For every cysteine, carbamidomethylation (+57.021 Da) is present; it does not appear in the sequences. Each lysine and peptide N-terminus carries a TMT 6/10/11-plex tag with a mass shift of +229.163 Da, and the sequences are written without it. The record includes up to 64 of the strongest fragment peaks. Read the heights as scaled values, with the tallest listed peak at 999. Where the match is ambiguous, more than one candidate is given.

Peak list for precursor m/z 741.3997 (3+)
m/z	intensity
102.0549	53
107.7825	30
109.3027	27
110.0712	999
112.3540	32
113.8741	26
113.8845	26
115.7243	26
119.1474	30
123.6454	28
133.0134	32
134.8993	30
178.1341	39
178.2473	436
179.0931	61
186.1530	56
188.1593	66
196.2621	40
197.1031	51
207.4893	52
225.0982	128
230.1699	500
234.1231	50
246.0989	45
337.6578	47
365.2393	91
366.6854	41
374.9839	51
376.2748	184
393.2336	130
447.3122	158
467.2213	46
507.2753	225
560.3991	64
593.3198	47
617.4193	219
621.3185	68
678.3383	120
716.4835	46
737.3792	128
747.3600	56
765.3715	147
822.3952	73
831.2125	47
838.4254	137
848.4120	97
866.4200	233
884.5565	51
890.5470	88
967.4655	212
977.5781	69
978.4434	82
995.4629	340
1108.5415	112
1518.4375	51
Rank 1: YNNGSTELHSSSVGLAK
Probability correct: 0.99
Modifications: only the fixed ones; Formula: C90[13C]8H158N24[15N]2O32; Matched intensity: 76%; Bond coverage: 15 of 16; Protein: Phosphorylase b kinase regulatory subunit beta (PHKB, Q93100); Species: Homo sapiens; Neutral mass: 2221.177 Da; Stretches of unproven order: none
Annotation:
- imm. E, 102.0549
- imm. H, 110.0712
- int(HS-CO), 197.1031
- int(HS), 225.0982
- whole tag, 230.1699
- a1, 365.2393
- y1, 376.2748
- b1, 393.2336
- y2, 447.3122
- int(ELHS), 467.2213
- b2, 507.2753
- y3, 560.3991
- a3, 593.3198
- y4, 617.4193
- b3, 621.3185
- b4, 678.3383
- y5, 716.4835
- a5, 737.3792
- b5-H2O, 747.3600
- b5, 765.3715
- a6, 838.4254
- b6-H2O, 848.4120
- b6, 866.4200
- y7, 890.5470
- a7, 967.4655
- y8, 977.5781
- b7-NH3, 978.4434
- b7, 995.4629
- b8, 1108.5415

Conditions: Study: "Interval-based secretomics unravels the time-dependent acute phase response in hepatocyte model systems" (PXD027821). The sample material stems from Homo sapiens. Conditions of this sample: material: secretome (cell culture supernatant). Cleaved with trypsin. Which instrument? Q Exactive.